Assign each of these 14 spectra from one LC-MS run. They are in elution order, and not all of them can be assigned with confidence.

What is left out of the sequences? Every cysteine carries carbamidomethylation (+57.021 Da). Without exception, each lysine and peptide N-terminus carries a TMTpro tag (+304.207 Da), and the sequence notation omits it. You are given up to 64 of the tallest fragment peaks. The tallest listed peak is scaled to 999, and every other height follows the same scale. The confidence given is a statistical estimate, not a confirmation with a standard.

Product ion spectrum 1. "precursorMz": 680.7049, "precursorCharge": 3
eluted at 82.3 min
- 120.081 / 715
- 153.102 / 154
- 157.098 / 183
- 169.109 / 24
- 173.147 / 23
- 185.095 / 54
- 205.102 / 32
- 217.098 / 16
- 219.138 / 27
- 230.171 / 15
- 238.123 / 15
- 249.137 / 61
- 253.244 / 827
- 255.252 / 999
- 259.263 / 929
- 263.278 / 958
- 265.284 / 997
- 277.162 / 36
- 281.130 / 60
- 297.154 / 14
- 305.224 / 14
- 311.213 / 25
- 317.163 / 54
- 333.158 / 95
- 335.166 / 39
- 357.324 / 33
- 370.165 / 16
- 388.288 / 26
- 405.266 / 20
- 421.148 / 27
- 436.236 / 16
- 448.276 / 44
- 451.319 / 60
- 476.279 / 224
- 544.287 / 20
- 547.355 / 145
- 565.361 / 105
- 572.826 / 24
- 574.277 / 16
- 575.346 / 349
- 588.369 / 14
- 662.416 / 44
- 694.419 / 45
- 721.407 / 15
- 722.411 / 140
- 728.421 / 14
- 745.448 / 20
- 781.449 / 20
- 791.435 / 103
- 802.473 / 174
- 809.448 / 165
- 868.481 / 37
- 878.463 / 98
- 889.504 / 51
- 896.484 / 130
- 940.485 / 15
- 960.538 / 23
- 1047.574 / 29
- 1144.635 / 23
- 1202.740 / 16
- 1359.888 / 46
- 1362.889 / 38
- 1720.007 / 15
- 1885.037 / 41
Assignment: GNVFSSPSASGT(-h2o)PNK
P(correct): 0.90
Backbone bonds with an ion: 13 of 14
Fragment assignments: 451.319 -> y_1; 565.361 -> y_2; 662.416 -> y_3; 745.448 -> y_4; 802.473 -> y_5; 889.504 -> y_6; 960.538 -> y_7; 1047.574 -> y_8; 1144.635 -> y_9; 476.279 -> b_2; 575.346 -> b_3; 722.411 -> b_4; 809.448 -> b_5; 896.484 -> b_6; 728.421 -> y_4-NH3; 791.435 -> b_5-H2O; 878.463 -> b_6-H2O; 547.355 -> a_3; 694.419 -> a_4; 781.449 -> a_5; 868.481 -> a_6; 120.081 -> F immonium

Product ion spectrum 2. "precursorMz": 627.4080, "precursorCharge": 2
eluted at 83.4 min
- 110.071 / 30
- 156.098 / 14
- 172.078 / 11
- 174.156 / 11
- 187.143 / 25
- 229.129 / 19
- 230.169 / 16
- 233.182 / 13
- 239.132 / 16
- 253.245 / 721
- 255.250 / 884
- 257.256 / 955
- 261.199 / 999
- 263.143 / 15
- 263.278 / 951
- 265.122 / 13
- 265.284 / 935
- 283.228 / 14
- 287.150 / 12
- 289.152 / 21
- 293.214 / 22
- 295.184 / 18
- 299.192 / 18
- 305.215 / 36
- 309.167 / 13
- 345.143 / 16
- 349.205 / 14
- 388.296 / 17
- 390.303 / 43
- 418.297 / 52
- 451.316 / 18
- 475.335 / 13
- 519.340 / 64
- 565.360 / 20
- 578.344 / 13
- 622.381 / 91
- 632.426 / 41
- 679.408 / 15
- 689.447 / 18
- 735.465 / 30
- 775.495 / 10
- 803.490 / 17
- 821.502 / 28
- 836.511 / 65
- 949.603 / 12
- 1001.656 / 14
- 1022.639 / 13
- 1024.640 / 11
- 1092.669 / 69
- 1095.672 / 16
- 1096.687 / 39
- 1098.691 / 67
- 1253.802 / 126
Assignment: LTLGGGK
P(correct): 0.70
Fragment assignments: 451.316 -> y_1; 565.360 -> y_3; 622.381 -> y_4; 735.465 -> y_5; 836.511 -> y_6; 418.297 -> b_1; 519.340 -> b_2; 632.426 -> b_3; 689.447 -> b_4; 803.490 -> b_6; 390.303 -> a_1; 775.495 -> a_6; 1253.802 -> parent; 305.215 -> cleaved tag

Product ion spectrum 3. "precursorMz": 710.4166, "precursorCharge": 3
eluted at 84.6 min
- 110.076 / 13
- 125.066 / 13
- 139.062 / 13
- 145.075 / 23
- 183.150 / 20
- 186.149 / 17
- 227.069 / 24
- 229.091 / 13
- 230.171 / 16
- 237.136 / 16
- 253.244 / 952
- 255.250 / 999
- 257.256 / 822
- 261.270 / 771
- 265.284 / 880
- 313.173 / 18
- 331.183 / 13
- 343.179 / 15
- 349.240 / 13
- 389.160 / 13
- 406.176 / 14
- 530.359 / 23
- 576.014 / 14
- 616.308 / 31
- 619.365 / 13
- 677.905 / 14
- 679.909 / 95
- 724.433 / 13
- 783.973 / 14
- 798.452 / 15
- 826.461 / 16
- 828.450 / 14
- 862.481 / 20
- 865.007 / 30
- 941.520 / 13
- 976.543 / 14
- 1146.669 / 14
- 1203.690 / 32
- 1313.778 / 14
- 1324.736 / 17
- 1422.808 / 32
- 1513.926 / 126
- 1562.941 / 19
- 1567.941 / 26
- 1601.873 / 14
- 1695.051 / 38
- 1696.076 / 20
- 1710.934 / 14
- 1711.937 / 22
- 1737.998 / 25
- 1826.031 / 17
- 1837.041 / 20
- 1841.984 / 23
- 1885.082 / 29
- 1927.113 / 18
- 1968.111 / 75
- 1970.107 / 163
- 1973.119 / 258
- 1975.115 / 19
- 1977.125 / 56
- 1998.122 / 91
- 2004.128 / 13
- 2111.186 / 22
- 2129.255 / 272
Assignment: SCKPKPICNL
P(correct): 0.45
Fragment assignments: 406.176 -> y_3; 616.308 -> y_5; 1737.998 -> y_9; 1513.926 -> b_5; 1998.122 -> b_9

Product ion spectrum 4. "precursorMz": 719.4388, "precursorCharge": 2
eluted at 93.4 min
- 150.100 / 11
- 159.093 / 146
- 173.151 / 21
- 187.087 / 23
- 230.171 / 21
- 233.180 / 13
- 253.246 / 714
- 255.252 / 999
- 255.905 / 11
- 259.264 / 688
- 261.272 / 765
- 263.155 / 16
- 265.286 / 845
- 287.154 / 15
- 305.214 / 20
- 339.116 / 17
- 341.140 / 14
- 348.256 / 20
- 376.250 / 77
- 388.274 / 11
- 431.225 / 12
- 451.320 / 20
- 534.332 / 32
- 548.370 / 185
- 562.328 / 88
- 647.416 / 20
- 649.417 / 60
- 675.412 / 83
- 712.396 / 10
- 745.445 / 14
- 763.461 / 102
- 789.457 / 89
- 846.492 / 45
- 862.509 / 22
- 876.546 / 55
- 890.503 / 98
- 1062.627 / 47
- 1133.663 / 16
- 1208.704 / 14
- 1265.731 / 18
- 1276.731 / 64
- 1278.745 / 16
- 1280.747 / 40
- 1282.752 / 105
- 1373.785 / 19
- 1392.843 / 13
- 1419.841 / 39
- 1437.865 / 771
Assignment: AWINTPK
P(correct): 0.99
Backbone bonds with an ion: 6 of 6
Fragment assignments: 451.320 -> y_1; 548.370 -> y_2; 649.417 -> y_3; 763.461 -> y_4; 876.546 -> y_5; 1062.627 -> y_6; 376.250 -> b_1; 562.328 -> b_2; 675.412 -> b_3; 789.457 -> b_4; 890.503 -> b_5; 745.445 -> y_4-H2O; 348.256 -> a_1; 534.332 -> a_2; 647.416 -> a_3; 862.509 -> a_5; 1437.865 -> parent; 159.093 -> W immonium; 305.214 -> cleaved tag

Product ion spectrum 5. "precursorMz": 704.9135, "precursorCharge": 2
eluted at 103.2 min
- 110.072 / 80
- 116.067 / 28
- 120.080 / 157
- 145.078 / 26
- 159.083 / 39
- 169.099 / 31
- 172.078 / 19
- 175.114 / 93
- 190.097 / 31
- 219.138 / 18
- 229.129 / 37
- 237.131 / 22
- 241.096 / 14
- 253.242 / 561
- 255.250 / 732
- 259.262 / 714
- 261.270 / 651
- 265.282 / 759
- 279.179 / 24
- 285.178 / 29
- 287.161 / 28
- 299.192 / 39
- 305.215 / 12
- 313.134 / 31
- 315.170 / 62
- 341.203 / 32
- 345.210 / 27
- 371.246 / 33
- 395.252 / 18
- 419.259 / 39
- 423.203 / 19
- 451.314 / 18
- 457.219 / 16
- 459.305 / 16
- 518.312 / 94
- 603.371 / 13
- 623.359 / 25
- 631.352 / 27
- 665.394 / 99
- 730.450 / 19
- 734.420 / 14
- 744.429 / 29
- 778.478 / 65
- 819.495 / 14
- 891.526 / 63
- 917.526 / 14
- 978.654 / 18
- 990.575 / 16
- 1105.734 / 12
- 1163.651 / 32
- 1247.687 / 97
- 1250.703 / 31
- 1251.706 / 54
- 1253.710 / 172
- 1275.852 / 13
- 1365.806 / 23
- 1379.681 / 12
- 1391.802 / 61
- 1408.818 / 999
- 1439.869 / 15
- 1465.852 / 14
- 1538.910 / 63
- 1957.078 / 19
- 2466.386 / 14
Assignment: NVFIIGATNR
P(correct): 0.35
Fragment assignments: 631.352 -> y_6; 744.429 -> y_7; 990.575 -> y_9; 419.259 -> b_1; 665.394 -> b_3; 778.478 -> b_4; 1408.818 -> parent; 120.080 -> F immonium; 305.215 -> cleaved tag

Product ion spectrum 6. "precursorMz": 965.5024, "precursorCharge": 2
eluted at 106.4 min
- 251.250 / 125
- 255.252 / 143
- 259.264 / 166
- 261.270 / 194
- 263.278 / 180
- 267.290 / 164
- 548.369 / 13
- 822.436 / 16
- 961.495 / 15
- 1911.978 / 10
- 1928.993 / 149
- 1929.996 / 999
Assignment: TGTSYFFGGCPK
P(correct): 0.85
Backbone bonds with an ion: 3 of 11
Fragment assignments: 548.369 -> y_2; 822.436 -> y_5; 961.495 -> b_6; 1929.996 -> parent

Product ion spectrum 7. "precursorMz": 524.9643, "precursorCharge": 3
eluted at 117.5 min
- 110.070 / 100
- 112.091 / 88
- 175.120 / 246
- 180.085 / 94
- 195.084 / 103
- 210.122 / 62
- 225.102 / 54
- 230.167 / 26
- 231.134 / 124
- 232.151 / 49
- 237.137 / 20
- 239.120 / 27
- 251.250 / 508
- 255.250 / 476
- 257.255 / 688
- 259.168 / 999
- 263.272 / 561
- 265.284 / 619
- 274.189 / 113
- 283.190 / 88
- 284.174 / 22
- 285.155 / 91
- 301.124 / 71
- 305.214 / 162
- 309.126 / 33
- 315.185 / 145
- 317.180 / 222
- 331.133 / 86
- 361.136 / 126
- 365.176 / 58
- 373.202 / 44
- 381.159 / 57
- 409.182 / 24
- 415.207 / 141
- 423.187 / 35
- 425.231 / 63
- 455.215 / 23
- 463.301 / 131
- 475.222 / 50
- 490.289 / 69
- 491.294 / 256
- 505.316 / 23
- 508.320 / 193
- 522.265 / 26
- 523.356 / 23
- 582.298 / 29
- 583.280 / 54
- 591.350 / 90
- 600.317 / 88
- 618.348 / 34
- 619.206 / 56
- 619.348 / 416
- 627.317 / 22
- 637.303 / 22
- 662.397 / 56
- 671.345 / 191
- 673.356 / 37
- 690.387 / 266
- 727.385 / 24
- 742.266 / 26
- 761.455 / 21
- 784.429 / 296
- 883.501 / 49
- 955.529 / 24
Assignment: WQAVLAQT(-h2o)DVR
P(correct): 0.60
Close rivals: WQAVLAQTD(-h2o)VR [0.30]
Taxon: Cricetulus griseus
Fragment assignments (first sequence): 175.120 -> y_1; 274.189 -> y_2; 600.317 -> y_5; 671.345 -> y_6; 784.429 -> y_7; 883.501 -> y_8; 491.294 -> b_1; 619.348 -> b_2; 690.387 -> b_3; 582.298 -> y_5-H2O; 583.280 -> y_5-NH3; 673.356 -> b_3-NH3; 463.301 -> a_1; 591.350 -> a_2; 662.397 -> a_3; 305.214 -> cleaved tag

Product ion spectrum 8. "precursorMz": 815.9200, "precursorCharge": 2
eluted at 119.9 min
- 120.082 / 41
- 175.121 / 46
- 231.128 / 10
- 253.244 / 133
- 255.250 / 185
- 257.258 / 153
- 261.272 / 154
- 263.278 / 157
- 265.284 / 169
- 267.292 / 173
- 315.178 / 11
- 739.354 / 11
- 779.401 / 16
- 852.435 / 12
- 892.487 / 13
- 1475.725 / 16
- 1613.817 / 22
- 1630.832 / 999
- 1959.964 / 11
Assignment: SCNLITGMFQR
P(correct): 0.90
Backbone bonds with an ion: 3 of 10
Fragment assignments: 175.121 -> y_1; 739.354 -> y_6; 852.435 -> y_7; 779.401 -> b_4; 892.487 -> b_5; 1630.832 -> parent; 120.082 -> F immonium

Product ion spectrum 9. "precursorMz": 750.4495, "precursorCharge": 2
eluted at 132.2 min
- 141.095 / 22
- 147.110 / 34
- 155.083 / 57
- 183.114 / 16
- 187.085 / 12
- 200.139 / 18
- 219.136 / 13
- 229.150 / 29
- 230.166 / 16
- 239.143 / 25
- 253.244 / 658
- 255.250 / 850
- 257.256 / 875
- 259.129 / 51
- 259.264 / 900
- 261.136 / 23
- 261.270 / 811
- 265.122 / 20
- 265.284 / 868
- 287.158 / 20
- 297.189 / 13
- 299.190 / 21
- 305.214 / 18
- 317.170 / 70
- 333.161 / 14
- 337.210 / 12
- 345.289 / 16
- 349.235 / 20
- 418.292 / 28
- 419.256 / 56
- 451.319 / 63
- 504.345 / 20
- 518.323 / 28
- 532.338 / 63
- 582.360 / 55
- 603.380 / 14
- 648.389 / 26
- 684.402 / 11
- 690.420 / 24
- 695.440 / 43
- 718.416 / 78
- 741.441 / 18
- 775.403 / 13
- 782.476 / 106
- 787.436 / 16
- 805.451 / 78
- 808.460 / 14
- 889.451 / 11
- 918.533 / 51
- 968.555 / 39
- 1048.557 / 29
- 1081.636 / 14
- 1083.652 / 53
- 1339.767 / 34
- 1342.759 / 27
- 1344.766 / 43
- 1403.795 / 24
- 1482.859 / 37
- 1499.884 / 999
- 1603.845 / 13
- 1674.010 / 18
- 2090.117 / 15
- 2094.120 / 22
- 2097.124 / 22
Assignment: NLWSIMK
P(correct): 0.90
Backbone bonds with an ion: 6 of 6
Fragment assignments: 451.319 -> y_1; 582.360 -> y_2; 695.440 -> y_3; 782.476 -> y_4; 968.555 -> y_5; 1081.636 -> y_6; 419.256 -> b_1; 532.338 -> b_2; 718.416 -> b_3; 805.451 -> b_4; 918.533 -> b_5; 787.436 -> b_4-H2O; 504.345 -> a_2; 690.420 -> a_3; 741.441 -> parent-H2O++; 1499.884 -> parent; 305.214 -> cleaved tag

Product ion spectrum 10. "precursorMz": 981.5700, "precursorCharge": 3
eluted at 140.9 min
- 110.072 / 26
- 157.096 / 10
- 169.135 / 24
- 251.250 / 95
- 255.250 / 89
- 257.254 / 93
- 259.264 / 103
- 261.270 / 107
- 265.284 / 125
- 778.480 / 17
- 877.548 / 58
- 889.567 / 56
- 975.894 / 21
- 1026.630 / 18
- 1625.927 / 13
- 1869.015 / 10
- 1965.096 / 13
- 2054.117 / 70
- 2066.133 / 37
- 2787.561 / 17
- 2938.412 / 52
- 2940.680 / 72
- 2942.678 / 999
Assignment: FGLGVVPVSASPSSVEVHPVLEK
P(correct): 0.60
Fragment assignments: 889.567 -> y_5; 1026.630 -> y_6; 2066.133 -> y_17; 778.480 -> b_5; 877.548 -> b_6; 2054.117 -> b_18; 975.894 -> parent-NH3+++; 2942.678 -> parent; 110.072 -> H immonium

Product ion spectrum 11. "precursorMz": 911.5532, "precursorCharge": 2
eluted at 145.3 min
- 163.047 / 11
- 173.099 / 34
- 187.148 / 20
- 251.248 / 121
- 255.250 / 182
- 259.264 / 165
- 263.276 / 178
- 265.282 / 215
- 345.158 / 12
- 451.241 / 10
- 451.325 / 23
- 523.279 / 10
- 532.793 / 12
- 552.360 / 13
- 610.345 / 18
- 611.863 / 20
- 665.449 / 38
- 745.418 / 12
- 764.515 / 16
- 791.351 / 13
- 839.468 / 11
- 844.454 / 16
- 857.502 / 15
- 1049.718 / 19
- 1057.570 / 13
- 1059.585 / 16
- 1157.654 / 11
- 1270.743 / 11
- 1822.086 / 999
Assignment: FASYATIVLTK
P(correct): 0.90
Backbone bonds with an ion: 6 of 10
Fragment assignments: 451.325 -> y_1; 552.360 -> y_2; 665.449 -> y_3; 764.515 -> y_4; 610.345 -> b_3; 844.454 -> b_5; 1157.654 -> b_8; 1270.743 -> b_9; 1822.086 -> parent

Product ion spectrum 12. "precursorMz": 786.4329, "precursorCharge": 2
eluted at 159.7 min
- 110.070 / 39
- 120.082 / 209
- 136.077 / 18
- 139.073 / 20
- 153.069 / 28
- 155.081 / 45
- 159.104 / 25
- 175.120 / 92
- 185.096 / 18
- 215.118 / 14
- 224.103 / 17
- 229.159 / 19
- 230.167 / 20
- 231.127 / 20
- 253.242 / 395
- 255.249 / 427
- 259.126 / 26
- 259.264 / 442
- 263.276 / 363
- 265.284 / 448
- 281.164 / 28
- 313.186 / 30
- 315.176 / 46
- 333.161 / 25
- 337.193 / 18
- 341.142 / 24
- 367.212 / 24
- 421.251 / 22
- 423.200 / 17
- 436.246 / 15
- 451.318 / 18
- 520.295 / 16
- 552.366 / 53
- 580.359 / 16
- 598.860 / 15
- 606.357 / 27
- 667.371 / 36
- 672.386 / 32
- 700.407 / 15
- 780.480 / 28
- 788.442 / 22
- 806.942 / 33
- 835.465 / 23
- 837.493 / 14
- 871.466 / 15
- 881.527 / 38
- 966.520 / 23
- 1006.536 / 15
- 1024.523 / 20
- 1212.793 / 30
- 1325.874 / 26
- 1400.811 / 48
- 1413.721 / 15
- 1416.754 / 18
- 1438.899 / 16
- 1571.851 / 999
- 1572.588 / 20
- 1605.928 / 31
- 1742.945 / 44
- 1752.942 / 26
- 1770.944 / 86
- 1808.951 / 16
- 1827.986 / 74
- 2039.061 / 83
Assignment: unassigned

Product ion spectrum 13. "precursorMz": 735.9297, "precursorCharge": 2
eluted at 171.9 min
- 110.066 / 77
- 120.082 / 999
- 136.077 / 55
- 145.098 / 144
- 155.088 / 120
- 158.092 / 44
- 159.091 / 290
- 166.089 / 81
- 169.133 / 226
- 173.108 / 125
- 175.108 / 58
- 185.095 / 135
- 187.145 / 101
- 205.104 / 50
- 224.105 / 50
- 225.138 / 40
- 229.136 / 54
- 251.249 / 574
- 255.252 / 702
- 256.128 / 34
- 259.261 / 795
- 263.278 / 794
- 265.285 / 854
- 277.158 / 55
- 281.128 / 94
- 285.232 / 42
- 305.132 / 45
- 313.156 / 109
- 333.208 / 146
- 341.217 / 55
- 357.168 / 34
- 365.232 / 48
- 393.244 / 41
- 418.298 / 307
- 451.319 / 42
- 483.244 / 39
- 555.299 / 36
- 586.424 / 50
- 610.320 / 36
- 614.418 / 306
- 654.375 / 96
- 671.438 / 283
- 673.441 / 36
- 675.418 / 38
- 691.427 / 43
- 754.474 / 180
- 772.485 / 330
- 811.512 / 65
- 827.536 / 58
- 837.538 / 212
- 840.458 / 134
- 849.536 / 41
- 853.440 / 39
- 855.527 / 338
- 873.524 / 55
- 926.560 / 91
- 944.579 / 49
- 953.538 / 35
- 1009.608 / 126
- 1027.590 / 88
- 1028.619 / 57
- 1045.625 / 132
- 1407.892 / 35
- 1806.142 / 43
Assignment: LPVGTTATLFF
P(correct): 0.99
Backbone bonds with an ion: 9 of 10
Fragment assignments: 166.089 -> y_1; 313.156 -> y_2; 418.298 -> b_1; 614.418 -> b_3; 671.438 -> b_4; 772.485 -> b_5; 873.524 -> b_6; 944.579 -> b_7; 1045.625 -> b_8; 754.474 -> b_5-H2O; 855.527 -> b_6-H2O; 926.560 -> b_7-H2O; 586.424 -> a_3; 120.082 -> F immonium

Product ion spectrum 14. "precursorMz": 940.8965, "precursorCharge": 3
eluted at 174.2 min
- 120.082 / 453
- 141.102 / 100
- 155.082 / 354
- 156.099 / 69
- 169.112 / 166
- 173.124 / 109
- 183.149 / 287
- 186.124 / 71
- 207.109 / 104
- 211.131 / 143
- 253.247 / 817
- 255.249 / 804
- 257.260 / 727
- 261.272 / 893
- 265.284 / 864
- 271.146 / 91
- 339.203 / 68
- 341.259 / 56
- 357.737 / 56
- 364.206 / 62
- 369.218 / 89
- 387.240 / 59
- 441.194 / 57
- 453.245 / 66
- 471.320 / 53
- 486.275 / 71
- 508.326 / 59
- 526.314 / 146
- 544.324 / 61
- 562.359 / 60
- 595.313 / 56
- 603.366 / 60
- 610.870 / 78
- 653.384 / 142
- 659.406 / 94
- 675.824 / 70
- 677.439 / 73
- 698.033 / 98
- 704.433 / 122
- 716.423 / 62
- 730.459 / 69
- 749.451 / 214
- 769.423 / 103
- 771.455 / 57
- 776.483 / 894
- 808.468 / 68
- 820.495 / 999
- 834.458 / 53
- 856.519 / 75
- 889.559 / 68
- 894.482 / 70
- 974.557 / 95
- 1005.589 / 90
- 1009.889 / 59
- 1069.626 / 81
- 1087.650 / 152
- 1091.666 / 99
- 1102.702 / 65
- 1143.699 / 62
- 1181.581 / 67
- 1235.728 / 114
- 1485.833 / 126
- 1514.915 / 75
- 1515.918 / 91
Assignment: VMTIAPGLFATPLLTTLPEKV
P(correct): 0.90
Backbone bonds with an ion: 9 of 20
Fragment assignments: 776.483 -> y_4; 889.559 -> y_5; 1091.666 -> y_7; 1515.918 -> y_11; 1143.699 -> y_19++; 749.451 -> b_4; 820.495 -> b_5; 974.557 -> b_7; 1087.650 -> b_8; 1069.626 -> b_8-H2O; 1485.833 -> b_12-H2O; 339.203 -> int. IAPG; 659.406 -> int. PEK; 120.082 -> F immonium

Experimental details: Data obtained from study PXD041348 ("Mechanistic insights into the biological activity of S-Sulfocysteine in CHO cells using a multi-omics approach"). Taxonomy: Cricetulus griseus. Conditions of this sample: run type: fraction series; strain: CHO-K1 GS; material: cells; extract: tryptic peptides, high pH reversed-phase fraction; fraction: fraction 4. The protease here was trypsin. Tandem mass spectra were obtained on timsTOF Pro.